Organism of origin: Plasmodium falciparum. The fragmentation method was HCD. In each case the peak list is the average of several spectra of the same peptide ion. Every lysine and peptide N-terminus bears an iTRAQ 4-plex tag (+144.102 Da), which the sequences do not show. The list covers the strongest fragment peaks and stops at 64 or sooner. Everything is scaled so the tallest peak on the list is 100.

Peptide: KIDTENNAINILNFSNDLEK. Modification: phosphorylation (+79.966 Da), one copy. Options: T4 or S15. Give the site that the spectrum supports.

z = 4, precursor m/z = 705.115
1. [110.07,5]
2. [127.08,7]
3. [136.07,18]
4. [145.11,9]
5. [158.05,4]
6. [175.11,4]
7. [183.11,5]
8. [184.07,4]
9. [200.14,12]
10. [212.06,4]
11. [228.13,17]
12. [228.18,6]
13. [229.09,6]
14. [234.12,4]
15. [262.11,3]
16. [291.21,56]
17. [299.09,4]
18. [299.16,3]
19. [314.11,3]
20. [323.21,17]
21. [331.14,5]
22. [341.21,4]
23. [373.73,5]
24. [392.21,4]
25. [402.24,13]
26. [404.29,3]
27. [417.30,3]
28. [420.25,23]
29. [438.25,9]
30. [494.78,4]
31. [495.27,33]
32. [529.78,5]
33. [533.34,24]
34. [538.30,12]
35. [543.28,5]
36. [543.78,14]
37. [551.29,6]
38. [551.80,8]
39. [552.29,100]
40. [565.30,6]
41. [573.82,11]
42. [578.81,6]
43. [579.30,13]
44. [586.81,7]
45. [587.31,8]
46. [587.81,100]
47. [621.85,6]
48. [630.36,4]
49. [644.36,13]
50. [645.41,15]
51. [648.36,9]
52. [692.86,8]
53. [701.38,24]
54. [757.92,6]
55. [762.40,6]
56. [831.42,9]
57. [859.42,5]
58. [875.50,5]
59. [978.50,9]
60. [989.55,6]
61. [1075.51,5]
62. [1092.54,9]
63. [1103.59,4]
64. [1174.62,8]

When tested against b6^2 at 495.27, b7^2 at 552.29 and b8^2 at 587.81, the placement at S15 holds and the placement at T4 does not. The location is S15: KIDTENNAINILNFS[+79.9663]NDLEK.

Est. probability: 0.99
Interpreted peaks: whole tag 145.11, int IN-CO 200.14, int IN 228.13, int NN 229.09, int NF-CO 234.12, int NF 262.11, y1 291.21, int NAI 299.16, b3^2 323.21, int INI 341.21, b4^2 373.73, y2-H2O 402.24, b1 417.30, y2 420.25, b5^2 438.25, b6^2 495.27, y3 533.34, b7-NH3^2 543.78, b7^2 552.29, b8-H2O^2 578.81, b8-NH3^2 579.30, b8^2 587.81, y4-H2O 630.36, b9^2 644.36, b3 645.41, y4 648.36, b10-NH3^2 692.86, b10^2 701.38, b11^2 757.92, y5 762.40, y6-H3PO4 831.42, b5 875.50, y7-H3PO4 978.50, b6 989.55, y8-H3PO4 1092.54, b7 1103.59, b8 1174.62